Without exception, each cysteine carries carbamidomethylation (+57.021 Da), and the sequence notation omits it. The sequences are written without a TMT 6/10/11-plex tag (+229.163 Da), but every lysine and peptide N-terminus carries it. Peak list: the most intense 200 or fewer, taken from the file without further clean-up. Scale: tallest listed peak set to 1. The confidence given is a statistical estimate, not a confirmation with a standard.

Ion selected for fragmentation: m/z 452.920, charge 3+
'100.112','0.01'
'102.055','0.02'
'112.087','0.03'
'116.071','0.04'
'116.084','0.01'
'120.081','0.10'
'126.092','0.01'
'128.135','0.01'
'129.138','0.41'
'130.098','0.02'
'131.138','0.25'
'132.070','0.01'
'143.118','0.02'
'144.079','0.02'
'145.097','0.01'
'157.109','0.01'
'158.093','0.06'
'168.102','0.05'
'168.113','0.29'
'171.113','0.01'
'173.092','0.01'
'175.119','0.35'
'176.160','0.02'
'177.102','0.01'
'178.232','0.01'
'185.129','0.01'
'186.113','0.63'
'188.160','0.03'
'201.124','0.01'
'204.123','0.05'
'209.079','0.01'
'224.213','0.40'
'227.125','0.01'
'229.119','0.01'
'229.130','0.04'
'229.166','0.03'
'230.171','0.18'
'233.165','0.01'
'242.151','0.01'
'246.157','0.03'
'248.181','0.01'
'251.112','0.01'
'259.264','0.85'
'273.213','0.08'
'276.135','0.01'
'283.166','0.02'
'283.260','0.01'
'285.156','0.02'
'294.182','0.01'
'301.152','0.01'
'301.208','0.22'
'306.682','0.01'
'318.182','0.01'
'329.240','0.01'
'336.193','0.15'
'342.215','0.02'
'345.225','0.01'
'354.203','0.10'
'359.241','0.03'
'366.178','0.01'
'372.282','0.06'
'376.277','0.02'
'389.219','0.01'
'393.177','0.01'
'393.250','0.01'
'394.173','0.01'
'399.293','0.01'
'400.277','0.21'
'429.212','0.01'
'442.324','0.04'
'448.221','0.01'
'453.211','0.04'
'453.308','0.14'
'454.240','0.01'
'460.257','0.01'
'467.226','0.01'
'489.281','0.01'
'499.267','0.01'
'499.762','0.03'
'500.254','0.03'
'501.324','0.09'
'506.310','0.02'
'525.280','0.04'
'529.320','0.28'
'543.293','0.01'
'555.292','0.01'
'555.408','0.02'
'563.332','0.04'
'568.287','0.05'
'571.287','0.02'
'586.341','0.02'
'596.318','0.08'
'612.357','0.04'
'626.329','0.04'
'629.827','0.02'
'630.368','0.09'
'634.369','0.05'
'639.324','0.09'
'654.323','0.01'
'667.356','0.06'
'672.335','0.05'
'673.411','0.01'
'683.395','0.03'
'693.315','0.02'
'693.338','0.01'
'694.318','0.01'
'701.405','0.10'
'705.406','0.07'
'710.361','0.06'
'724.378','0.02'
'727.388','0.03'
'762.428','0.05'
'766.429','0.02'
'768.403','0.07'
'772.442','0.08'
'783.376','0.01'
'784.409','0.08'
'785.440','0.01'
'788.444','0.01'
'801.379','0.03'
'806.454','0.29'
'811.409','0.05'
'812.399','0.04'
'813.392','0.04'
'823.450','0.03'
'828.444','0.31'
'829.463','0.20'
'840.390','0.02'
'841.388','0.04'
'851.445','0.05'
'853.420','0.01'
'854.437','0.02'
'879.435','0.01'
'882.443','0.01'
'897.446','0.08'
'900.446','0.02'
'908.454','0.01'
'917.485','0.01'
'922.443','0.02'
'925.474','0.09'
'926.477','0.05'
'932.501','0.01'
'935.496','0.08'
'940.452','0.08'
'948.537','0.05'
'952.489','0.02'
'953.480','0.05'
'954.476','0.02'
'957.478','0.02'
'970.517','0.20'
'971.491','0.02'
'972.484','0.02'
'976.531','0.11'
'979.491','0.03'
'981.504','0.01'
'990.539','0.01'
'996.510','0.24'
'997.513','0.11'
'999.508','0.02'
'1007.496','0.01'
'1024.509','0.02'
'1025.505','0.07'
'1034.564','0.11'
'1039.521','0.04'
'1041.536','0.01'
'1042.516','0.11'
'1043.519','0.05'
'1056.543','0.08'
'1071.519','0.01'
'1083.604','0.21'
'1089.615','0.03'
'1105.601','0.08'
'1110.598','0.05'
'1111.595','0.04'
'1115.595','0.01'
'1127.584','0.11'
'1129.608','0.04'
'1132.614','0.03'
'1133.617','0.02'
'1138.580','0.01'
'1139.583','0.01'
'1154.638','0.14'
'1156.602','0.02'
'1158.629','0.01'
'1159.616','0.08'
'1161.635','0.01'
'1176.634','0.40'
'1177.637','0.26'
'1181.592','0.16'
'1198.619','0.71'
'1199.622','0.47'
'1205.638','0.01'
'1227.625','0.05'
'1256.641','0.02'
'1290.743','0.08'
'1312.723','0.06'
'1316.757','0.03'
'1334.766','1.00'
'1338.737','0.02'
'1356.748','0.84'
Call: unknown

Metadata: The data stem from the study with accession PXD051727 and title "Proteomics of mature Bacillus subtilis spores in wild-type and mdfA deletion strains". Taxon: Bacillus subtilis PY79. Recorded for this sample: strain: PY79; material: mature spores; extract: high pH reversed-phase peptide fraction; fraction: 5. Proteins were cut into peptides with trypsin. Note that the instrument was Orbitrap Fusion.